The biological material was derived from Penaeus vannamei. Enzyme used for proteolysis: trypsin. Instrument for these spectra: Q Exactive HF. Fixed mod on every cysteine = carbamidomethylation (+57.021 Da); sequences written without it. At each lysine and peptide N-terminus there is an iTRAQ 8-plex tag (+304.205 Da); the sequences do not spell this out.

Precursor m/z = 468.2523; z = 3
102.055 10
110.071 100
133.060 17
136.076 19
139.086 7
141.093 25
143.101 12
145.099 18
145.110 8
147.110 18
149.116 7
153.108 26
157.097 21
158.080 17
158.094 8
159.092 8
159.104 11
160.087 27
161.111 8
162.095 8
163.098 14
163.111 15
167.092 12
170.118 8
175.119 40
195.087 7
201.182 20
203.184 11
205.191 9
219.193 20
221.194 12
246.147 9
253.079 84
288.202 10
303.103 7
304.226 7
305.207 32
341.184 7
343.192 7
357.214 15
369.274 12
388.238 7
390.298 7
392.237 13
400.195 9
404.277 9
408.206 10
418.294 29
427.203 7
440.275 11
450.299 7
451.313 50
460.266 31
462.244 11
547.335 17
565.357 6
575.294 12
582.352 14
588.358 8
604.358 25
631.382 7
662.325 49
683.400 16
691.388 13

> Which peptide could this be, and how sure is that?
LEGHSDWVR (99%)

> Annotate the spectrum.
mz,ion
175.119,y1
460.266,y3
575.294,y4
662.325,y5
400.195,y6++
418.294,b1
547.335,b2
604.358,b3
158.094,y1-NH3
390.298,a1
462.244,p-H2O+++
102.055,imm E
110.071,imm H
159.092,imm W

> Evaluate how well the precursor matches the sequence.
The theoretical m/z is 468.2509, which gives an error of +3.1 ppm.

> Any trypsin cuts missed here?
Count: 0.

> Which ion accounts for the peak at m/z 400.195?
Identity of m/z 400.195: y6++ - the last 6 residues (HSDWVR), charge 2+.